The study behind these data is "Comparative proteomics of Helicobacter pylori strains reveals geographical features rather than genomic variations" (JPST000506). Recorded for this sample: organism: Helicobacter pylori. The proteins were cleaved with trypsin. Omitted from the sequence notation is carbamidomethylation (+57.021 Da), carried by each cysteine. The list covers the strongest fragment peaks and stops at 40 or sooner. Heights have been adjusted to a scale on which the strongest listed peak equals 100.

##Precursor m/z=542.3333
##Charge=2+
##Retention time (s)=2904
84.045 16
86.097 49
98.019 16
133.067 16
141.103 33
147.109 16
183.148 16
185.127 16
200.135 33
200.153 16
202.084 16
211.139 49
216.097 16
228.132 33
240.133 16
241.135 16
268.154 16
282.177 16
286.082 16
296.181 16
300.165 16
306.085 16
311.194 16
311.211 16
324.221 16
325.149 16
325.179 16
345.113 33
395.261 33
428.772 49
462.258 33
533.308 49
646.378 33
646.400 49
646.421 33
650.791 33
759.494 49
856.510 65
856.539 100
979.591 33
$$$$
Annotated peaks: 462.26 -> y4, 533.31 -> y5 +A, 646.38 -> y6 +I, 856.54 -> y8 +PL, 428.77 -> y8++, 228.13 -> b2 +NL, 86.10 -> immonium L/I
Putative peptide: NLPLIAVTSR, 0.90
PTMs: none | Molecular formula: C48H86N14O14 | Monoisotopic mass: 1082.6448 Da | Mass error: +6.7 ppm | Share of listed intensity explained: 30% | Neutral mass: 1082.652 Da | Stretches of unproven order: N1-L2, P3-L4, V7-R10